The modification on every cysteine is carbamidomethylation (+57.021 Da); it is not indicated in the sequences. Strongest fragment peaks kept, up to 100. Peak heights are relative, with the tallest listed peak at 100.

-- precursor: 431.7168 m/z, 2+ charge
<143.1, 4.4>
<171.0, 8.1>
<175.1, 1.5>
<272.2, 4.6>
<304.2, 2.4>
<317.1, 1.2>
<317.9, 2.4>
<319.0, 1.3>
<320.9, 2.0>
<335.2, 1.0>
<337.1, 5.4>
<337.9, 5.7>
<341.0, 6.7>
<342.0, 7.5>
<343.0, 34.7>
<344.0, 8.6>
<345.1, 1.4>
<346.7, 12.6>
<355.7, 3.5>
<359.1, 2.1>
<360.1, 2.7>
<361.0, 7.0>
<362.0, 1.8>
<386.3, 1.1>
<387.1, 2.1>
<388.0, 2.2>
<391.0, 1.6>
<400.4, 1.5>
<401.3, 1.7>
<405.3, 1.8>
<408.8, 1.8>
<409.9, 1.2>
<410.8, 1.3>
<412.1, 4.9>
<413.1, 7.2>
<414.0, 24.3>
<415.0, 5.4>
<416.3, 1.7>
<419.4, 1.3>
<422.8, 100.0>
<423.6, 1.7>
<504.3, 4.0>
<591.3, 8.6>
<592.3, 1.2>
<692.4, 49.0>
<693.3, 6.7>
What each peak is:
  304.2 y2
  504.3 y4
  591.3 y5
  692.4 y6
  346.7 y6++
  171.0 b2
  272.2 b3
  359.1 b4
  143.1 a2
  422.8 parent-H2O++
  592.3 y5 M+1
  693.3 y6 M+1
ID: AVTSAEER [secure]
Molecular formula: C34H59N11O15
Calculated monoisotopic mass: 861.4192 Da
Share of listed intensity explained: 56%
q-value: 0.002
Source protein: A-kinase anchor protein 12 (Akap12, Q9WTQ5)
Location: 882-889
Precursor neutral mass: 861.419 Da

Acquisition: Species sampled: Mus musculus. The sample: strain: Neuro2a; material: cells; treatment: biotin; extract: streptavidin pull-down, SDS-PAGE gel slice, in-gel trypsin digest; method: nanoLC C18, LTQ-Orbitrap Velos Pro, data-dependent CID. The sample was digested using trypsin. Fragment masses are of low resolution, good to about 0.5 m/z.